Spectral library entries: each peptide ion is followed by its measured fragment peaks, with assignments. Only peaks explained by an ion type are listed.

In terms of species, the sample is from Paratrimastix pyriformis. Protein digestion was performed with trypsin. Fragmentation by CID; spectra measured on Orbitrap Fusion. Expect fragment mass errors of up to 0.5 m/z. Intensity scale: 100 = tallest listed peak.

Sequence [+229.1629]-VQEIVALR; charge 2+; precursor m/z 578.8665
175.17	23	y1
271.31	12	y2-NH3
288.24	4	y2
301.24	25	a1
329.22	39	b1
359.14	9	y3
441.27	6	y4-NH3
457.29	27	b2
558.17	54	a3
569.94	58	precursor-H2O^2
571.36	65	y5
586.38	46	b3
699.33	61	b4
798.36	67	b5
799.44	3	b5 13C
828.49	86	y7
869.45	100	b6
982.70	51	b7
Chance of being right: 0.99

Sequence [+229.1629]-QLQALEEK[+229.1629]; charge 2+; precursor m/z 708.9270
330.22	15	a1
358.19	68	b1
376.23	56	y1
377.09	6	y1 13C
443.31	12	a2
471.28	51	b2
472.38	8	b2 13C
505.23	69	y2
571.28	13	a3
599.38	83	b3
634.30	54	y3
635.19	7	y3 13C
670.36	48	b4
671.32	5	b4 13C
700.17	100	precursor-H2O^2
747.30	54	y4
755.46	8	a5
783.40	36	b5
818.58	91	y5
912.53	57	b6
929.54	17	y6-NH3
946.56	56	y6
1041.58	56	b7
1059.61	89	y7
Chance of being right: 0.99

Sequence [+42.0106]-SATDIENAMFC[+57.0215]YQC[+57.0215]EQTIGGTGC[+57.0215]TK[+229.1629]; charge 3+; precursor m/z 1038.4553
376.25	28	y1
417.22	14	b4
477.31	13	y2
530.25	22	b5
637.28	19	y3
694.36	42	y4
695.26	13	y4 13C
773.26	14	b7
795.35	14	y5
835.12	11	y13^2
844.28	85	b8
845.28	56	b8 13C
852.35	35	y6
909.45	100	y7
975.43	40	b9
976.29	25	b9 13C
1070.12	22	y16^2
1122.49	30	b10
1210.55	13	b21^2
Chance of being right: 0.99